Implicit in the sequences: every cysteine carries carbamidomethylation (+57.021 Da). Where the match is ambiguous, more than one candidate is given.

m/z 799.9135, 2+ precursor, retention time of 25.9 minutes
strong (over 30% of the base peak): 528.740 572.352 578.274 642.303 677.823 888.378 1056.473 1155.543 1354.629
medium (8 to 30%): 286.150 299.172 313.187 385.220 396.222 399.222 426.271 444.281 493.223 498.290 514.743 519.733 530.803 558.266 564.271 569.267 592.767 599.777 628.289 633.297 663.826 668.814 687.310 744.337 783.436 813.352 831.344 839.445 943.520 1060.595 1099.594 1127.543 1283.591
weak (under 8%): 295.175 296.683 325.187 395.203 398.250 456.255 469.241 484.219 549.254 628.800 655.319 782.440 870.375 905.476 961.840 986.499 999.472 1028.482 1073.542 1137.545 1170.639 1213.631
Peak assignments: AVQ internal at 299.172, QAL internal at 313.187, GPAV internal at 325.187, b4 at 395.203, PAVQ internal at 396.222, y4-H2O at 426.271, y4 at 444.281, b10-H2O++ at 484.219, b10++ at 493.223, b11-H2O++ at 519.733, b11++ at 528.740, b5 at 558.266, b12-H2O++ at 569.267, b12++ at 578.274, b13-H2O++ at 633.297, b13++ at 642.303, b14-H2O++ at 668.814, b14++ at 677.823, b6 at 687.310, b7 at 744.337, b8-H2O at 813.352, b9-H2O at 870.375, b9 at 888.378, a11 at 1028.482, b11 at 1056.473, a12 at 1127.543, b12 at 1155.543, b13 at 1283.591, b14 at 1354.629
First choice: GVTHYEGSGPAVQALL
Reliability: confident
Modifications: none | Molecular formula: C71H111N19O23 | Calculated monoisotopic mass: 1597.8100 Da | Mass error: +1.5 ppm | Explained intensity: 66% | From protein: diguanylate cyclase (BHS09_18275, A0AAE6KT21) | Protein's organism: Myxococcus xanthus | Stretches of unproven order: G1-H4, S8-G9

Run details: The sample is from Myxococcus xanthus. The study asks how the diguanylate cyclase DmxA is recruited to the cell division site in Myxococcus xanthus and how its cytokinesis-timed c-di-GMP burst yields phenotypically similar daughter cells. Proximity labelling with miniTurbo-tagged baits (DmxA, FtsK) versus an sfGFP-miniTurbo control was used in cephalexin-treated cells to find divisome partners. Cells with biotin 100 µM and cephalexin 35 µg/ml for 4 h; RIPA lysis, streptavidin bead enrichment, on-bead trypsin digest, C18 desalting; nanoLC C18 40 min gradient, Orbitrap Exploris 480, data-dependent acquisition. The sample: material: cells; treatment: biotin 100 µM and cephalexin 35 µg/ml; time: 4 h; medium: 1% CTT liquid medium; extract: streptavidin enrichment of biotinylated proteins, on-bead tryptic digest. The protease here was trypsin. Peptides were fragmented with HCD and the spectra were recorded on Orbitrap Exploris 480.